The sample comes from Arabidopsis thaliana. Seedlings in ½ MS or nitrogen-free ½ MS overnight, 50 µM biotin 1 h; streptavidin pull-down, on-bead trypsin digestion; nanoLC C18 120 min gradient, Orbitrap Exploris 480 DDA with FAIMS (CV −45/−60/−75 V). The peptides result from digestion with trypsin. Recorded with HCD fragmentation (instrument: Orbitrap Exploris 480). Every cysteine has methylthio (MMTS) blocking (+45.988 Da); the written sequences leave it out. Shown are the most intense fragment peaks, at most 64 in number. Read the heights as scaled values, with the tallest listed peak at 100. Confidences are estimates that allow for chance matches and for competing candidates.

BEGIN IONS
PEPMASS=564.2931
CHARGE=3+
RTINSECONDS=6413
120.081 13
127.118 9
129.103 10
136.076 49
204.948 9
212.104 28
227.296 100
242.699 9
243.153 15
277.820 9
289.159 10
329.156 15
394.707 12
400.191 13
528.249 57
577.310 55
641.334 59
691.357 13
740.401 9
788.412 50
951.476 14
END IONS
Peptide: (+26.02)-LMEQLVYPNPAAYR
Reliability: 0.90
Other possibilities: none close
Modifications: an acetaldehyde adduct on the N-terminus; Monoisotopic mass: 1689.8549 Da; Explained intensity: 69%; Bond coverage: 7 of 13
Peaks accounted for:
m/z 136.08: immonium Y
m/z 212.10: int PN
m/z 243.15: a2
m/z 289.16: y5(2+)
m/z 394.71: y7(2+)
m/z 400.19: b3
m/z 528.25: b4
m/z 577.31: y5
m/z 641.33: b5
m/z 691.36: y6
m/z 740.40: b6
m/z 788.41: y7
m/z 951.48: y8